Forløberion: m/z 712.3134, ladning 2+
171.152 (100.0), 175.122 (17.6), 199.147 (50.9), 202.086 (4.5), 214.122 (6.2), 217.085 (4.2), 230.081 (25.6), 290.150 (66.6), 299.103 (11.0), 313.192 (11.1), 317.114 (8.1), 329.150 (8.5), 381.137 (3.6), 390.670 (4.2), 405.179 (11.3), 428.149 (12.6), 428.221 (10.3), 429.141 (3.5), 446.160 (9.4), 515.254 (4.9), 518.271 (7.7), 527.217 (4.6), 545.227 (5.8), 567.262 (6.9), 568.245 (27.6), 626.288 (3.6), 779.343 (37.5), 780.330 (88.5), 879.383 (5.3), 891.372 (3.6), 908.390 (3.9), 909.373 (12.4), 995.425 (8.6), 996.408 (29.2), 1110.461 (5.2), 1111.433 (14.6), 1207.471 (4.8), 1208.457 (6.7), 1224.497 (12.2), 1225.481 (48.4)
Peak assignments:
mz,ion
175.122,y1
290.150,y2
405.179,y3
568.245,y4
780.330,y6
390.670,y6++
909.373,y7
996.408,y8
1111.433,y9
1225.481,y10
199.147,b2
313.192,b3
428.221,b4
515.254,b5
1207.471,y10-H2O
1208.457,y10-NH3
626.288,b6-H2O
171.152,a2
202.086,internal-ND-CO
214.122,internal-VN
217.085,internal-SE
230.081,internal-ND
299.103,internal-NDS-H2O
317.114,internal-NDS
329.150,internal-VND
446.160,internal-NDSE
Assignment: VVNDSEPDYN[Deamidated]DR (prob. 0.99)
Modified residues: deamidation on N10

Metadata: Experimental condition: material: bacterial cells; medium: meat simulation medium; time: exponential growth phase. The peptides come from proteins digested with trypsin. MS instrument: Q Exactive HF-X | fragmentation: HCD.